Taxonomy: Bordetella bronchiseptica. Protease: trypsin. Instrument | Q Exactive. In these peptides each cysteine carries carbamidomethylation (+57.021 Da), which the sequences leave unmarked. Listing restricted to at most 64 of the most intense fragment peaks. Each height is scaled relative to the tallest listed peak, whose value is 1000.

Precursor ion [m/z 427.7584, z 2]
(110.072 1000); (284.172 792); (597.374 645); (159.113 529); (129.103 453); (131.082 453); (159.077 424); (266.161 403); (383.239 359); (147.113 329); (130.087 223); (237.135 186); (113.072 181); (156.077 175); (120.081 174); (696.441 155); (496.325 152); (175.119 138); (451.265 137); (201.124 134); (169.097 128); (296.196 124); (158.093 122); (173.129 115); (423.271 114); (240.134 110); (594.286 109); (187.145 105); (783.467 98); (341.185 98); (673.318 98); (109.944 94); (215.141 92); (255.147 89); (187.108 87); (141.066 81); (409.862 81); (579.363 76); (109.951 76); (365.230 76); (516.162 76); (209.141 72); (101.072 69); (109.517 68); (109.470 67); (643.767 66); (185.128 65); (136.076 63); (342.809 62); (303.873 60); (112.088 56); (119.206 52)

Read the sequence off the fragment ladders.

Neutral precursor mass: 853.502 Da, from m/z 427.7584 at charge 2+.

y series, C-terminal residue first, counted from water plus a proton (19.018):
y1 147.113: +128.095 = K
y2 284.172: +137.059 = H
y3 383.239: +99.067 = V
y4 496.325: +113.086 = L/I
y5 597.374: +101.049 = T
y6 696.441: +99.067 = V
y7 783.467: +87.026 = S
MH+ minus the last y ion: 71.04 = A

The matching sequence is ASVTLVHK, which has a calculated mass of 853.502 Da. Note that the steps do not separate L from I.

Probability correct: 0.99
Identified fragments: 110.072 -> imm H, 129.103 -> y1-H2O, 130.087 -> y1-NH3, 131.082 -> a2, 141.066 -> b2-H2O, 147.113 -> y1, 159.077 -> b2, 159.113 -> SV-CO internal, 169.097 -> SV-H2O internal, 173.129 -> VT-CO internal, 187.108 -> SV internal, 187.145 -> TL-CO internal, 201.124 -> VT internal, 209.141 -> VH-CO internal, 215.141 -> TL internal, 237.135 -> VH internal, 240.134 -> b3-H2O, 266.161 -> y2-H2O, 284.172 -> y2, 341.185 -> b4-H2O, 365.230 -> y3-H2O, 383.239 -> y3, 451.265 -> TLVH internal, 496.325 -> y4, 579.363 -> y5-H2O, 597.374 -> y5, 696.441 -> y6, 783.467 -> y7